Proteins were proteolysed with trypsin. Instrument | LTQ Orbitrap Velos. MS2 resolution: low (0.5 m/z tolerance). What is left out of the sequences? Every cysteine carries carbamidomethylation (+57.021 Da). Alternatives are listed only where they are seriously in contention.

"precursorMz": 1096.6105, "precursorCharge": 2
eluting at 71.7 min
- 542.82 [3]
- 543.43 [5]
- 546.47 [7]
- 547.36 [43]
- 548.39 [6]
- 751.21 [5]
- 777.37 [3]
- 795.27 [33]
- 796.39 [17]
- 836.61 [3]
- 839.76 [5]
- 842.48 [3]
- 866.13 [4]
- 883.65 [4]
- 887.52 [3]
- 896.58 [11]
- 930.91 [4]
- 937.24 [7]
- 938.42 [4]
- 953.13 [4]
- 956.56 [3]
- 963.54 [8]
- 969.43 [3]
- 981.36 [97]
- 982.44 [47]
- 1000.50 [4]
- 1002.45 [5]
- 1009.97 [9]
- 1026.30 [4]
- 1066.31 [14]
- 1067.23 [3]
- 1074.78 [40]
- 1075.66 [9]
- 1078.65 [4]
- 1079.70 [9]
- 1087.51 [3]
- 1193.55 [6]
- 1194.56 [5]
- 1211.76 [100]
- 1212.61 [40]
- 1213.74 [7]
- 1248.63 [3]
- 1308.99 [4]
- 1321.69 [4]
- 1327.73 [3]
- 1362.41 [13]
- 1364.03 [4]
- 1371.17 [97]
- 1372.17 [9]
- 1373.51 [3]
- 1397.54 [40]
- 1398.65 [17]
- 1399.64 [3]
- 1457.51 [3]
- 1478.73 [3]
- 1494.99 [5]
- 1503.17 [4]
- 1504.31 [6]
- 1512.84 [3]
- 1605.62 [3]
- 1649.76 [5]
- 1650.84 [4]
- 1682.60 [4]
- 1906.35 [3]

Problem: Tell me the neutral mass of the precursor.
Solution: 2191.206 Da, i.e. (m/z − 1.00728) × 2.

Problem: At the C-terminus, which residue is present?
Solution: R (arginine).

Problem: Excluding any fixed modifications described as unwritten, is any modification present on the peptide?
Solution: Negative.

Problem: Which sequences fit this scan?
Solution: TATLRHDADGQATLLNLLLR
Posterior probability: 0.90
Close rivals: nothing close

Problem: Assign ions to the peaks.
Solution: [(1211.76, "y_11"), (981.36, "b_9"), (982.44, "b_9 isotope"), (1212.61, "y_11 isotope"), (1397.54, "y_13"), (795.27, "b_7"), (1398.65, "y_13 isotope"), (796.39, "b_7 isotope"), (896.58, "b_17^2"), (963.54, "b_9-H2O"), (1193.55, "y_11-H2O"), (1649.76, "y_15"), (777.37, "b_7-H2O"), (1087.51, "prec-H2O^2"), (1512.84, "y_14"), (836.61, "y_7-H2O")]

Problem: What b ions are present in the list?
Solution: b7, b9 and b17.